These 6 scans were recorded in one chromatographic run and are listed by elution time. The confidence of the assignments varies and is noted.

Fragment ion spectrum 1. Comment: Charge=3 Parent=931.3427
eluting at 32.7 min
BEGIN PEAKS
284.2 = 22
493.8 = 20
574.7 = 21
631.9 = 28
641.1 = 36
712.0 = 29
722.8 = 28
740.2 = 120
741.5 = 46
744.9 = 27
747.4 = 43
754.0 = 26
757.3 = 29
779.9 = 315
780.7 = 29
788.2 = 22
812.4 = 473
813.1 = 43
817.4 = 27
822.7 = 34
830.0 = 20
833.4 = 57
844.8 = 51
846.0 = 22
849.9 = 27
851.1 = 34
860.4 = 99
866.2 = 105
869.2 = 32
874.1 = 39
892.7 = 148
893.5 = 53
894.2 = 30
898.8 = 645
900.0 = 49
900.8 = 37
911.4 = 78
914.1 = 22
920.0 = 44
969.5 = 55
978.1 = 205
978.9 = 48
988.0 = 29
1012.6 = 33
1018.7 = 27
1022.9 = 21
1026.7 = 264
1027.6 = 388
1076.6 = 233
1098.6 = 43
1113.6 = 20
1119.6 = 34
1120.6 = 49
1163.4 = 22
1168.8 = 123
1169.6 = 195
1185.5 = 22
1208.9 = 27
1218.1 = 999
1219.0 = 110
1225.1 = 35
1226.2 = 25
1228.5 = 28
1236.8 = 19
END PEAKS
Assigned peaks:
ion	m/z
b6	641.1
b7	740.2
y12^2+	754.0
y19^3+ or y20-H3PO4^3+	779.9
y20^3+	812.4
y14-H3PO4^2+	846.0
y22-H3PO4^3+	860.4
precursor-H3PO4^3+	898.8
y16-H3PO4^2+ or y15^2+	978.1
y16^2+	1026.7
y8 or y17^2+	1076.6
b19^2+	1113.6
y19-H3PO4^2+	1120.6
y19^2+	1169.6
y20^2+	1218.1
Sequence: DLEPGEVPS[Phospho]DS[Phospho]DEDAEHRSQS[Phospho]PR, likely or DLEPGEVPS[Phospho]DSDEDAEHRS[Phospho]QS[Phospho]PR, long shot or DLEPGEVPS[Phospho]DS[Phospho]DEDAEHRS[Phospho]QSPR, long shot
Localization is not certain.
Neutral mass: 2791.006 Da

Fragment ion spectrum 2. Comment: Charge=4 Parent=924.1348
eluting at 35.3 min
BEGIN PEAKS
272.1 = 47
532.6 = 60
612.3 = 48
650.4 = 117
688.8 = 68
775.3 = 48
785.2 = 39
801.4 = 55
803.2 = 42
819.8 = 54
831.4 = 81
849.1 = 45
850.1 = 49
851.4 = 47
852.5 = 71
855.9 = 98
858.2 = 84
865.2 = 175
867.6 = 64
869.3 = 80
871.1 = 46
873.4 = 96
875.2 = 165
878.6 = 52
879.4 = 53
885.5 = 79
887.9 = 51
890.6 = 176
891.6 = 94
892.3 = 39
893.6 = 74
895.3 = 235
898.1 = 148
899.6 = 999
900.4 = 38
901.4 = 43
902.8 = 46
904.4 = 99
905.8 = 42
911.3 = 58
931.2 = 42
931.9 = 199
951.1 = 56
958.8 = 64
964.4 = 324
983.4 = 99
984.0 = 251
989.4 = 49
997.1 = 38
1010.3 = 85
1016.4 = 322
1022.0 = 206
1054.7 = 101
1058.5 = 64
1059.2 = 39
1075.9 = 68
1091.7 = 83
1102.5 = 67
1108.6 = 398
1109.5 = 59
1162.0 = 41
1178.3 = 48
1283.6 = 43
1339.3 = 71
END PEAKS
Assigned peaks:
ion	m/z
y2	272.1
y16^3+	650.4
b8-H2O	785.2
b8	803.2
y21^3+	855.9
precursor-H3PO4^4+	899.6
b9	904.4
y24^3+	964.4
y26-H2O^3+	1010.3
y26^3+	1016.4
y27-H3PO4^3+	1022.0
y27^3+	1054.7
b30-H3PO4^3+	1108.6
Sequence: SDAEEDGVTGS[Phospho]QDEEDSKPKAEEDEILNRS[Phospho]PR with an M+1 precursor, long shot or S[Phospho]DAEEDGVTGSQDEEDSKPKAEEDEILNRS[Phospho]PR with an M+1 precursor, long shot or SDAEEDGVTGS[Phospho]QDEEDSKPKAEEDEILN[Deamidated]RS[Phospho]PR, long shot or SDAEEDGVTGSQDEEDS[Phospho]KPKAEEDEILNRS[Phospho]PR with an M+1 precursor, long shot
Neutral mass: 3692.510 Da (M+1 peak)

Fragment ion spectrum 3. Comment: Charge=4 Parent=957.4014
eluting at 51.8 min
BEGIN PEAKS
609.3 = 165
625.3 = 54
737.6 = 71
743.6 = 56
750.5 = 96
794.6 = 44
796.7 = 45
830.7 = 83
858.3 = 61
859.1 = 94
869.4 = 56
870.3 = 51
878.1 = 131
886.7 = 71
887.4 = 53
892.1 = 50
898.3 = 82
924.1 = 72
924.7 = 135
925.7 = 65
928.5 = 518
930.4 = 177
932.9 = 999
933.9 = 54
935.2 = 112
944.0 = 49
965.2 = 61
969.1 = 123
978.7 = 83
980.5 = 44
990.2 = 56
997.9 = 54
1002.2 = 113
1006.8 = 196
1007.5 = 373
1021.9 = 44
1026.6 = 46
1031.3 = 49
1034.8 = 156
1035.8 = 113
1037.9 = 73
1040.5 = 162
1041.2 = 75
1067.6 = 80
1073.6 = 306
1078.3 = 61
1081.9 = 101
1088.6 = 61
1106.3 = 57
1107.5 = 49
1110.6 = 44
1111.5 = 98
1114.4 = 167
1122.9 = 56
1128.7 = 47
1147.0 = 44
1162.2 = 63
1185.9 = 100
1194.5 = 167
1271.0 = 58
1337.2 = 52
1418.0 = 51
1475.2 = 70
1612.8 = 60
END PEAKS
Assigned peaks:
ion	m/z
b5	609.3
y6	750.5
b14-H3PO4^2+	794.6
y21^3+	830.7
b15-H3PO4^2+	858.3
b7	869.4
b17-H3PO4^2+	930.4
precursor-H3PO4^4+	932.9
y15^2+	935.2
y16^2+	978.7
b18-H2O^2+ or y26-H2O^3+	1034.8
b10-H3PO4	1110.6
y28^3+	1111.5
y19^2+	1114.4
y20^2+	1194.5
b24^2+	1418.0
Sequence: SKDYDPYS[Phospho]DGETC[Carbamidomethyl]SQGSEDNFDKELQQYIQAK with an M+1 precursor, likely or SKDYDPYSDGET[Phospho]C[Carbamidomethyl]SQGSEDNFDKELQQYIQAK with an M+1 precursor, long shot
Localization is not certain.
Neutral mass: 3825.576 Da (M+1 peak)

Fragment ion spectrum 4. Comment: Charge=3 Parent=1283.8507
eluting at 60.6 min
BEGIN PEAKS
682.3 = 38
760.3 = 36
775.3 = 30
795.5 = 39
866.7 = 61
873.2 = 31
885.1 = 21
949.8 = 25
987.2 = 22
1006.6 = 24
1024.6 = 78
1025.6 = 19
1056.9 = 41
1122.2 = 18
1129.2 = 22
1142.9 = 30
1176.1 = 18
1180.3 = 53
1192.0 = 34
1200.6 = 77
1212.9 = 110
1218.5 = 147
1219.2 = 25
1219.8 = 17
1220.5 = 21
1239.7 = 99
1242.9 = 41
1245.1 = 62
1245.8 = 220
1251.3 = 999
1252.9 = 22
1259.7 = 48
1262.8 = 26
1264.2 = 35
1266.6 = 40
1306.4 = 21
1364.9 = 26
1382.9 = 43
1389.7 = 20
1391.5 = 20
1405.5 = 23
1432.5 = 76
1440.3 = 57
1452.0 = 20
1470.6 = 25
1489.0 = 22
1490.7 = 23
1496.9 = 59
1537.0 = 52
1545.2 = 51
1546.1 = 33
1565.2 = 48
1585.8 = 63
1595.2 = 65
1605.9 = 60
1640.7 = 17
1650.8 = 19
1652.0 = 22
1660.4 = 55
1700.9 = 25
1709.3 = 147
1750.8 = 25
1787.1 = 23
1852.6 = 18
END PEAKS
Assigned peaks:
ion	m/z
y6	682.3
b6	760.3
b7-H3PO4	775.3
y7	795.5
b7	873.2
y16^2+	885.1
y10-H2O	1006.6
y10	1024.6
y10 M+1	1025.6
b17-H3PO4^2+	1056.9
y21^2+	1200.6
y31^3+	1245.8
precursor-H3PO4^3+	1251.3
y25-H3PO4^2+	1440.3
y25^2+	1489.0
y26-H3PO4^2+	1496.9
y27^2+	1595.2
y29^2+	1709.3
Sequence: NHT[Phospho]PMVINS[Phospho]DT[Phospho]DEEEEEEEEEVSAALTLAHLK, very likely
Neutral mass: 3848.530 Da

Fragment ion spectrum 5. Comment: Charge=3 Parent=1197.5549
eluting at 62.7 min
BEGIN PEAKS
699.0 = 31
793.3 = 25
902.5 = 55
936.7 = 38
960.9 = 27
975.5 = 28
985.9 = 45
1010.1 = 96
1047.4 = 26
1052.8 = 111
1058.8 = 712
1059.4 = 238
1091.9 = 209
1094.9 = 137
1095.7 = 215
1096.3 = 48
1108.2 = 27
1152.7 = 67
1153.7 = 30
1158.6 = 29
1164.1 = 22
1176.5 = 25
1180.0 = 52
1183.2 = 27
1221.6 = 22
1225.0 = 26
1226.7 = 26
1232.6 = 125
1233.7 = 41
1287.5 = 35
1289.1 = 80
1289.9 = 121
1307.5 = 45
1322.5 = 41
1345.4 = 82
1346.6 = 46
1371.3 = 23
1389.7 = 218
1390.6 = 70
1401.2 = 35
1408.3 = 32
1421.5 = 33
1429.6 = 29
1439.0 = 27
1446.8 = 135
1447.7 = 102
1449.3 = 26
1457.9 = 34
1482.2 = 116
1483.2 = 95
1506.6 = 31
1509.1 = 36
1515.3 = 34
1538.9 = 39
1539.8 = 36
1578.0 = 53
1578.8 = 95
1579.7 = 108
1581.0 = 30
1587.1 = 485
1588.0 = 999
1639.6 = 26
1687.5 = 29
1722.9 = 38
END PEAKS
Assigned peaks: -
Sequence: none found
Neutral mass: 3589.643 Da

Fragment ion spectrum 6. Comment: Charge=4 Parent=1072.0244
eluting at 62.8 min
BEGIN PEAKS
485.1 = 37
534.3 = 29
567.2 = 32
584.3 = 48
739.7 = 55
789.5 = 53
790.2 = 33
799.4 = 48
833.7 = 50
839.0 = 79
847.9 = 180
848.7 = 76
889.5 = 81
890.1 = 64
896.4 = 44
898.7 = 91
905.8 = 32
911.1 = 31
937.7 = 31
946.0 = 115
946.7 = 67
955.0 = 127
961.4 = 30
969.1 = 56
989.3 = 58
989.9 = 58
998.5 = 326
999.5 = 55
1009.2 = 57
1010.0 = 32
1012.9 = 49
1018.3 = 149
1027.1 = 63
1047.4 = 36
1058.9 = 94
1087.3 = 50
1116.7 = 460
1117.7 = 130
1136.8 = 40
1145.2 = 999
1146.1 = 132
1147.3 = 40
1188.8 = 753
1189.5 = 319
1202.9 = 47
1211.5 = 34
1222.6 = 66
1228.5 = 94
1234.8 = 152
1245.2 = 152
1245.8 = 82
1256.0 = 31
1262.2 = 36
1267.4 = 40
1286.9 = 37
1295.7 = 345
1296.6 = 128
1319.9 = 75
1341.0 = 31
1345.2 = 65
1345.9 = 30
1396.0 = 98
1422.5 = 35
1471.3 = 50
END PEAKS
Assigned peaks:
ion	m/z
b5	485.1
b6	584.3
b16^2+	847.9
y8-NH3 or b17-H2O^2+	889.5
b17^2+	898.7
b18-H2O^2+	946.0
b18^2+	955.0
b19^2+	998.5
b20-H2O^2+ or b20-NH3^2+	1018.3
b20^2+	1027.1
y20^2+	1116.7
y21^2+	1145.2
y22^2+	1188.8
y34-H2O^3+	1228.5
y34^3+	1234.8
y23^2+	1245.2
y24^2+	1295.7
y25^2+	1345.2
y26^2+	1396.0
Sequence: C[Carbamidomethyl]PAGVVPAC[Carbamidomethyl]HNSEDTVTISGPQAAVNEFVEQLKQEGVFAK with an M+1 precursor, very likely
Neutral mass: 4284.068 Da (M+1 peak)

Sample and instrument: The specimen is from Mus musculus. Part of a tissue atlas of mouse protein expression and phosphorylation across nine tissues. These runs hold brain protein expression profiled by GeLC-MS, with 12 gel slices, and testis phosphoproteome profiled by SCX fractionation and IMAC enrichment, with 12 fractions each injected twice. The sample: run type: fraction series; material: testis; extract: phosphopeptides, SCX-IMAC enrichment; fraction: 11. Digestion of the proteins employed trypsin. Note that the data were acquired on LTQ Orbitrap with CID fragmentation. Expect fragment mass errors of up to 0.5 m/z.